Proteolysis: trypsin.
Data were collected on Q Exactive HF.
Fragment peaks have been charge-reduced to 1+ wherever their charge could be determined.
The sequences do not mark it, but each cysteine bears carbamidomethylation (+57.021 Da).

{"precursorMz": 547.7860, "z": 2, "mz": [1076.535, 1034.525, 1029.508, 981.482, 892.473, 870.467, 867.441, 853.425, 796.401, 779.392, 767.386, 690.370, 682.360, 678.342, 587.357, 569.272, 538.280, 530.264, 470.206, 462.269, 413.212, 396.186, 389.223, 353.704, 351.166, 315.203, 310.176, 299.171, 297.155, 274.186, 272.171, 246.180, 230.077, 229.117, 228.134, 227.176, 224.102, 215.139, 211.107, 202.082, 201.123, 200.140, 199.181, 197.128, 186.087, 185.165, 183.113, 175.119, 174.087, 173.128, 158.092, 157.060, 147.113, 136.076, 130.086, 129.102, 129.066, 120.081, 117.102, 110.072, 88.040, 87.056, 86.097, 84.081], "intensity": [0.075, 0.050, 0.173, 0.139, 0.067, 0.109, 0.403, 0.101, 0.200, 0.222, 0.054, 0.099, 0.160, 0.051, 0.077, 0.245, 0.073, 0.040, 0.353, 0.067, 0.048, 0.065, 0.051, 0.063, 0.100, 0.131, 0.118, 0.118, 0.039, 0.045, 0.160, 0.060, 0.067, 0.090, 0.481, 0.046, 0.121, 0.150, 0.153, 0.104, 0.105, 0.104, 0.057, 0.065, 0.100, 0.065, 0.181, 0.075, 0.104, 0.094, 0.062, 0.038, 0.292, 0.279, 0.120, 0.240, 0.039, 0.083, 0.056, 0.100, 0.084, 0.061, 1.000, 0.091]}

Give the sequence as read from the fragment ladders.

Neutral precursor mass: 1093.557 Da, from m/z 547.7860 at charge 2+.

y ladder as read from the C-terminus, with water plus a proton (19.018) as the base:
y1 147.113: +128.095 = K
y2 310.176: +163.063 = Y
y3 470.206: +160.030 = C(+57.02)
y4 569.272: +99.066 = V
y5 682.360: +113.088 = L/I
y6 796.401: +114.041 = N
y7 867.441: +71.040 = A
y8 981.482: +114.041 = N
Gap between the last y ion and the whole peptide (MH+): 113.08 = L/I

In the b series, reading runs from the N-terminus and begins at a proton (1.007):
b2 228.134: +227.127 = a mass that would fit A + R, or L/I + N, or Q + V
b3 299.171: +71.037 = A
b4 413.212: +114.041 = N

The peptide that matches is LNANLVCYK, with a calculated mass of 1093.559 Da. The steps do not tell L from I, so the letters chosen there are not shown by the ladders.

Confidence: 99%
Peak identities: 84.081 (Imm-K-17), 86.097 (Imm-L/I), 87.056 (Imm-N), 129.102 (y1-18), 130.086 (y1-17), 136.076 (Imm-Y), 147.113 (y1), 158.092 (internal NA-28), 186.087 (internal NA), 200.140 (a2), 211.107 (b2-17), 228.134 (b2), 299.171 (b3), 310.176 (y2), 396.186 (b4-17), 413.212 (b4), 470.206 (y3), 569.272 (y4), 682.360 (y5), 767.386 (b7-18), 796.401 (y6), 867.441 (y7), 981.482 (y8)